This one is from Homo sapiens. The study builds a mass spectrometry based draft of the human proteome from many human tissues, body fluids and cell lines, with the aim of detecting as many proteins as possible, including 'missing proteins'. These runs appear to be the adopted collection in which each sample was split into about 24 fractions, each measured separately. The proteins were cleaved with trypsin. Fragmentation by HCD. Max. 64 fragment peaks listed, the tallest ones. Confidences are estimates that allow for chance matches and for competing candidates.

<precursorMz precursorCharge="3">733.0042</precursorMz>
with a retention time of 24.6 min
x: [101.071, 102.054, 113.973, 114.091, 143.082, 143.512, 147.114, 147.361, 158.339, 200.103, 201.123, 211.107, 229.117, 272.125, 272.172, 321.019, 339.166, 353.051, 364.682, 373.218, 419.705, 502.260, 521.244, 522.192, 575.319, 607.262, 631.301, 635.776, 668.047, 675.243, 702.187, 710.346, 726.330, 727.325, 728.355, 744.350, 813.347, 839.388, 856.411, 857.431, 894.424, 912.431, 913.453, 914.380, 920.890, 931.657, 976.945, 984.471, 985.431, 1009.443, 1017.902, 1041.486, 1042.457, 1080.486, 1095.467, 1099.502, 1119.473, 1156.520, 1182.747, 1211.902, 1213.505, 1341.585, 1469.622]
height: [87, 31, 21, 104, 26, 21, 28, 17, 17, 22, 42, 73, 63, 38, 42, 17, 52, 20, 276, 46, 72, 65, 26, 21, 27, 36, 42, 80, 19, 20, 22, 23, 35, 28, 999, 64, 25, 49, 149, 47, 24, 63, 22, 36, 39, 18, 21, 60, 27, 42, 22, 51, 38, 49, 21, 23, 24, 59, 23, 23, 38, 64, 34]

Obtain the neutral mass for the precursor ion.
Neutral mass: 2195.991 Da; formula: (m/z − 1.00728) × 3.

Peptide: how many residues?
21 residues.

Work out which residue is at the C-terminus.
R = arginine.

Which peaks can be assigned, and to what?
272.172: y2 +PR
373.218: y3 +T
502.260: y4 +E
631.301: y5 +E
728.355: y6 +P
364.682: y6++
856.411: y7 +Q
984.471: y9 +GA
1099.502: y10 +D
1156.520: y11 +G
727.325: y14++ +PAE
229.117: b2 +[Acetyl]-VS
744.350: b7
912.431: b9 +PA
1041.486: b10 +E
521.244: b10++
607.262: b12++ +GD
635.776: b13++ +G
1341.585: b14 +A
710.346: y6-H2O
839.388: y7-NH3
419.705: y7-H2O++
211.107: b2-H2O
339.166: b3-H2O
726.330: b7-H2O
894.424: b9-H2O
1080.486: b11-H2O
114.091: a1
201.123: a2
200.103: int(AQ)
101.071: immonium Q
102.054: immonium E

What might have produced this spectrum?
[Acetyl]-VSQGSKDPAEGDGAQPEETPR
ID confidence: 99%